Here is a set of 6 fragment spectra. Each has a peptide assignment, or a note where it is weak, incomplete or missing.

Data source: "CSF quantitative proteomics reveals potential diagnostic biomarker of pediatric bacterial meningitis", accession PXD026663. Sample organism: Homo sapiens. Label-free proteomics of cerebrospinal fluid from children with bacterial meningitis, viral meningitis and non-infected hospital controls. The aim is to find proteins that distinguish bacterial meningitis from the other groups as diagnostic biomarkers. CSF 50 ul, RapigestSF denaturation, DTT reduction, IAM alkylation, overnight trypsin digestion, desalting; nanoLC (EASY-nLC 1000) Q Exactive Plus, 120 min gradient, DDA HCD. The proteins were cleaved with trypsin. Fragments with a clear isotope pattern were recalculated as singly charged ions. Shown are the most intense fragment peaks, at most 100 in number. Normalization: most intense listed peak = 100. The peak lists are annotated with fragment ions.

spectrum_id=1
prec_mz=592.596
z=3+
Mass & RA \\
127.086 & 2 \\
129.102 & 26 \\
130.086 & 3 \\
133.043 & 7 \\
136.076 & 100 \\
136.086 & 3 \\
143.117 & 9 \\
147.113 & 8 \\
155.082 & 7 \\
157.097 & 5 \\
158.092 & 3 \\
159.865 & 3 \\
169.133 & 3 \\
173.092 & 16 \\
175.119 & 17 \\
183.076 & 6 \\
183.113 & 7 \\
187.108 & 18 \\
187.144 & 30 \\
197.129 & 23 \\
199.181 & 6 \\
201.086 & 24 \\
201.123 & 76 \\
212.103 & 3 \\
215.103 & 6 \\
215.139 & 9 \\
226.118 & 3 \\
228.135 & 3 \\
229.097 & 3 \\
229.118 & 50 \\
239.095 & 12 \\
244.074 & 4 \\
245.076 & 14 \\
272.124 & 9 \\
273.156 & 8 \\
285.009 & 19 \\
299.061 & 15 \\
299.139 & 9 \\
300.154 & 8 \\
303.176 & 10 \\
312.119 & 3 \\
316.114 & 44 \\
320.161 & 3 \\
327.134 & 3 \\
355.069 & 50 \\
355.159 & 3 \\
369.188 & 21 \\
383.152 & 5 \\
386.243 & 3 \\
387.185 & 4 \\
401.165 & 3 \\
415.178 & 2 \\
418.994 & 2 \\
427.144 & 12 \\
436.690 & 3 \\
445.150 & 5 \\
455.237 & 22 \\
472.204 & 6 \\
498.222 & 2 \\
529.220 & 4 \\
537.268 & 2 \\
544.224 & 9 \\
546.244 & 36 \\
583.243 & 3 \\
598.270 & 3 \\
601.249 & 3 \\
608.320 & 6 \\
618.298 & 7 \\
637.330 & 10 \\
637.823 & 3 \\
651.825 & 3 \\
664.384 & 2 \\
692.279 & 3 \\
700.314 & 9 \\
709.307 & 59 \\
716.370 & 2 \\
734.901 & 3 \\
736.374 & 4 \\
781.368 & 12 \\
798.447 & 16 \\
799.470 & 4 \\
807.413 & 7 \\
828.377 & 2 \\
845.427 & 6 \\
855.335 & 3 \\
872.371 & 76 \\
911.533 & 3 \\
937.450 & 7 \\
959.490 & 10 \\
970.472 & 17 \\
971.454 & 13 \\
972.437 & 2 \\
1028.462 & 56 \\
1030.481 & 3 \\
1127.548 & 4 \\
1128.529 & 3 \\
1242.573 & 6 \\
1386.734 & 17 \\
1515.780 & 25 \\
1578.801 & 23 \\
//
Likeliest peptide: unidentified

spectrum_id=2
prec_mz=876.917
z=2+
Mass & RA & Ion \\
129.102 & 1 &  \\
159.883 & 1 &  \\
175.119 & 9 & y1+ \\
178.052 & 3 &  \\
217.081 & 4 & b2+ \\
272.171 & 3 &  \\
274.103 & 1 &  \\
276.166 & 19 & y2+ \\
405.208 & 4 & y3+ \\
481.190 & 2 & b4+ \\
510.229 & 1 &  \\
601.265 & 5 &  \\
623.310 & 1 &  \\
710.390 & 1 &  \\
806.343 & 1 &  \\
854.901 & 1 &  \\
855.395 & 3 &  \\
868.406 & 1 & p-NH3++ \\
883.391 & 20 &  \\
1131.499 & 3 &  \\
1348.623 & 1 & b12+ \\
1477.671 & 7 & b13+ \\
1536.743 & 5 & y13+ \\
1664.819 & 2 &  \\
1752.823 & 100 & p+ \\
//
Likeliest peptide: SELEEQLTPVAEETR + a sodium ion in place of a proton (+21.982 Da) (site open) (prob. 40%) / none of these (prob. 60%)

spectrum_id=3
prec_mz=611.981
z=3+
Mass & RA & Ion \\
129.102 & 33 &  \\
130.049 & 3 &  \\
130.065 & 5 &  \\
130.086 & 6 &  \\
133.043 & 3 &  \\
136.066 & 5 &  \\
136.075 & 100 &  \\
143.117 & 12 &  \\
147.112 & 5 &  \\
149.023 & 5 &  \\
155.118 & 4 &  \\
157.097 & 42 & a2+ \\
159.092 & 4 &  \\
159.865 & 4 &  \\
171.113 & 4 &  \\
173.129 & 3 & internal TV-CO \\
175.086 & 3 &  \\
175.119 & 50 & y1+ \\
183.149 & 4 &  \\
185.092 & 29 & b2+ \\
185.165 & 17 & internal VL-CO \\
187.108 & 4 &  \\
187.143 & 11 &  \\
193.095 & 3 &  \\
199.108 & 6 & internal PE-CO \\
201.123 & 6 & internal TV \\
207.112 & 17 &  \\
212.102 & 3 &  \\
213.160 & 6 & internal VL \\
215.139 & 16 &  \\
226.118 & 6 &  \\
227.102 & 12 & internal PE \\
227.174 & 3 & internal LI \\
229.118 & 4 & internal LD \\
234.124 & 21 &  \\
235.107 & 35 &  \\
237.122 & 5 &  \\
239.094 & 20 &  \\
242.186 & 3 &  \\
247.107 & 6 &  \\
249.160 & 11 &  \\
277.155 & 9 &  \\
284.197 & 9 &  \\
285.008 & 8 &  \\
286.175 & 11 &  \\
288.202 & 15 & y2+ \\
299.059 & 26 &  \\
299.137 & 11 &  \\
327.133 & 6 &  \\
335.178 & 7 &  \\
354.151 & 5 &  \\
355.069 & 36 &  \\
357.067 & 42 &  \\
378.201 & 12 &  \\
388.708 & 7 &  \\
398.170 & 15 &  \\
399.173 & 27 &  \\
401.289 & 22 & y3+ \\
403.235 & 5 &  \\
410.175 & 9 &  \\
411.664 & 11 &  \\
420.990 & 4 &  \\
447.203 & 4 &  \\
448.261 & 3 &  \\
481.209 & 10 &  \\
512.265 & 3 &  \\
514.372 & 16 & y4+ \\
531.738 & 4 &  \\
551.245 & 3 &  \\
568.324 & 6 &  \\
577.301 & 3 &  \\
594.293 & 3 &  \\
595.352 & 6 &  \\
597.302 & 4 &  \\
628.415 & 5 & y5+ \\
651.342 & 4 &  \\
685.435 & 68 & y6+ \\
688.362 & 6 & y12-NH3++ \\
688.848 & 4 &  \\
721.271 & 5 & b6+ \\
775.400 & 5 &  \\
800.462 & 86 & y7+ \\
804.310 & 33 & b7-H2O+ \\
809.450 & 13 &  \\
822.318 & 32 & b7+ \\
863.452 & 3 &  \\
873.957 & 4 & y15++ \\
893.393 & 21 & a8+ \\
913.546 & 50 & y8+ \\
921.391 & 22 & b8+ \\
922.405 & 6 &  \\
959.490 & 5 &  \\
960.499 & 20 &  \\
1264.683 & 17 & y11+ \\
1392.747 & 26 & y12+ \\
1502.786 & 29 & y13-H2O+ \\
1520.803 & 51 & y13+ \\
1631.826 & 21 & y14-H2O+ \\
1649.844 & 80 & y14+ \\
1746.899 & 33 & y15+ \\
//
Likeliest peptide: SPEQQETVLDGNLIIR plus a sodium ion in place of a proton (+21.982 Da), site not determined (prob. 90%)

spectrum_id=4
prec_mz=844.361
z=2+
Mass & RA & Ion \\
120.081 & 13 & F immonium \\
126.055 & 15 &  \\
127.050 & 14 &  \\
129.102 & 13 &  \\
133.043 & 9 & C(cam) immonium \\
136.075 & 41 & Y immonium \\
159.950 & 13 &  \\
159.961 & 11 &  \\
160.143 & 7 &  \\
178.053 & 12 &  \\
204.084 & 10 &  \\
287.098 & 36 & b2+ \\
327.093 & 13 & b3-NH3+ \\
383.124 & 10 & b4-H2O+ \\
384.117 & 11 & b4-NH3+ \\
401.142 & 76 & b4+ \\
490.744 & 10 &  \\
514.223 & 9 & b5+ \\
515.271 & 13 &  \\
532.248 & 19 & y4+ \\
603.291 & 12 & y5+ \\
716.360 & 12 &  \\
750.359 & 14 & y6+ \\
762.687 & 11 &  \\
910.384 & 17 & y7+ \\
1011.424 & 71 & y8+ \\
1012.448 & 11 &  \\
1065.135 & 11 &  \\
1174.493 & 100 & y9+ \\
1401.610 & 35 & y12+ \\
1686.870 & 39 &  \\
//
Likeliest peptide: [Carbamidomethyl]-NDGGIYTC[Carbamidomethyl]FAENNR (prob. 40%) / ND[Carbamidomethyl]GGIYTC[Carbamidomethyl]FAENNR (prob. 30%) / none of these (prob. 30%)

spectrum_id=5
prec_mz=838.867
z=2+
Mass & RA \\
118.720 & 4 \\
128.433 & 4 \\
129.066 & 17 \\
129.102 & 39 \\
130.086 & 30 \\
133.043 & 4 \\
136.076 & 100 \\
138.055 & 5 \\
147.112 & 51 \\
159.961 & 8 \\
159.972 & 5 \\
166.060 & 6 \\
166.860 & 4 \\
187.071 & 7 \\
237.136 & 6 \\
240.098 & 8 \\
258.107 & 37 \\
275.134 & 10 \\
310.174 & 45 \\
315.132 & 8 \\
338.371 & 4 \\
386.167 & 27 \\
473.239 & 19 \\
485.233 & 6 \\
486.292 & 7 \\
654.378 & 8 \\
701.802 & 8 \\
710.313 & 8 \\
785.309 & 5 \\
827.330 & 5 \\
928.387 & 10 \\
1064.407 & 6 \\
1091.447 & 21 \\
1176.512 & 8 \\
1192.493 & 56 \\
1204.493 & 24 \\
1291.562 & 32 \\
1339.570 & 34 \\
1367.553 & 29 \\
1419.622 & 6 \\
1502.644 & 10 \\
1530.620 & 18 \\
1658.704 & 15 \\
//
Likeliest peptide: no peptide assigned

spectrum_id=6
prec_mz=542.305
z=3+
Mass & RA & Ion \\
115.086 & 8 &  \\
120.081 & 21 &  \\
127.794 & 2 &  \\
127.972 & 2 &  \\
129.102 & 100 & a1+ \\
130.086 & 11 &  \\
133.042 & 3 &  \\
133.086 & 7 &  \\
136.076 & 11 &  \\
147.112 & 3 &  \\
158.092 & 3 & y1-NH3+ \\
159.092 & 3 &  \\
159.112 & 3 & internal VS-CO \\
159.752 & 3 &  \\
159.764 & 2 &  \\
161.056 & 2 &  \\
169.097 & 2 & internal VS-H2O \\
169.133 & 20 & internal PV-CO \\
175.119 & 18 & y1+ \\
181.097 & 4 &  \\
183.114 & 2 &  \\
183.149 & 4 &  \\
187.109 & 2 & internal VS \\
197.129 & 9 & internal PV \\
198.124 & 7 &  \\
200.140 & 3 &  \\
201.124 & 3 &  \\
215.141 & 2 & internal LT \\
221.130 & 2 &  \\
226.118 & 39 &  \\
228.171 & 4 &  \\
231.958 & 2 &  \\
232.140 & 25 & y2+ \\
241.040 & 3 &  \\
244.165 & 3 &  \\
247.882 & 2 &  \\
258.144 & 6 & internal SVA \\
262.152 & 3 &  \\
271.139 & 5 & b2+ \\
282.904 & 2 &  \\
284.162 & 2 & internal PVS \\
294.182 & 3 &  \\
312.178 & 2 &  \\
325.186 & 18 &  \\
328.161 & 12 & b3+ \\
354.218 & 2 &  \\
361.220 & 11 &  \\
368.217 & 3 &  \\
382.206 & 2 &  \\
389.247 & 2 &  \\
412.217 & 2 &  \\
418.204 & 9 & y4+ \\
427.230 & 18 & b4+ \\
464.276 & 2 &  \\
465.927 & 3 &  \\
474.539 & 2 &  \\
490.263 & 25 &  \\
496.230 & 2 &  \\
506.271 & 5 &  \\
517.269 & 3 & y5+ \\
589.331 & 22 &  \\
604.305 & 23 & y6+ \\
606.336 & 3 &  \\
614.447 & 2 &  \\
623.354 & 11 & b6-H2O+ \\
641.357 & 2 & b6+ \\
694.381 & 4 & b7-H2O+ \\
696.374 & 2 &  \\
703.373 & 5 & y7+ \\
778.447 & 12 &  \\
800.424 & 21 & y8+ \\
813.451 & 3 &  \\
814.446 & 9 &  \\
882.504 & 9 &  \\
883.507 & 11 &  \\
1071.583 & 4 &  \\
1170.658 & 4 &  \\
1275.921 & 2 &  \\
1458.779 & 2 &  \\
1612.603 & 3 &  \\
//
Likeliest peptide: [Carbamidomethyl]-VNGVLTALPVSVADGR (prob. 75%) / none of these (prob. 25%)